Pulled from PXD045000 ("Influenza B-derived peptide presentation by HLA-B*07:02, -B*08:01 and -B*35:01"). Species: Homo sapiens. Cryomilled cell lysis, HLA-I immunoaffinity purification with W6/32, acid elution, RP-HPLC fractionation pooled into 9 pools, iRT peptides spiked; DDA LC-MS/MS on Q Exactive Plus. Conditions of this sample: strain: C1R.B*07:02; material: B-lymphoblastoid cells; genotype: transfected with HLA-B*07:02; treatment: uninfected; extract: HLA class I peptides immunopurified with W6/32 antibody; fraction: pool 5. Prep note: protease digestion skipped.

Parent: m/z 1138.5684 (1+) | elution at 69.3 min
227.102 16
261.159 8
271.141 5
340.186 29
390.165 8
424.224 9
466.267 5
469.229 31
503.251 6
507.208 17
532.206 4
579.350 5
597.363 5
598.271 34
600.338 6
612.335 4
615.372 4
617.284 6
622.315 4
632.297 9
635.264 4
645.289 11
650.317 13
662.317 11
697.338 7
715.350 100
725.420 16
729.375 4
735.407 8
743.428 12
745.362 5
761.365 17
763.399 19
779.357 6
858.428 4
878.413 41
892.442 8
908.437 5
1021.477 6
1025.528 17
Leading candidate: IFYPEIEEV
Reliability: 0.99
Formula: C55H79N9O17
Calculated monoisotopic mass: 1137.5594 Da
Precursor error: +1.5 ppm
Matched intensity: 65%
Cleavages seen: 6 of 8
From protein: Deoxyuridine 5'-triphosphate nucleotidohydrolase, mitochondrial (DUT, P33316)
Position in protein: 225-233
Taxon: Homo sapiens
Neutral mass: 1137.561 Da
Residues the ladder does not order: I1-F2, P4-E5
Assigned peaks:
227.102 16 internal-PE
261.159 8 b2
271.141 5 ?
340.186 29 internal-PEI
390.165 8 internal-YPE
424.224 9 b3
466.267 5 ?
469.229 31 internal-PEIE
503.251 6 internal-YPEI
507.208 17 ?
532.206 4 ?
579.350 5 ?
597.363 5 ?
598.271 34 internal-PEIEE
600.338 6 ?
612.335 4 ?
615.372 4 ?
617.284 6 ?
622.315 4 ?
632.297 9 ?
635.264 4 ?
645.289 11 ?
650.317 13 b5
662.317 11 ?
697.338 7 y6-H2O
715.350 100 y6
725.420 16 ?
729.375 4 ?
735.407 8 a6
743.428 12 ?
745.362 5 ?
761.365 17 ?
763.399 19 b6
779.357 6 ?
858.428 4 ?
878.413 41 y7
892.442 8 b7
908.437 5 ?
1021.477 6 b8
1025.528 17 ?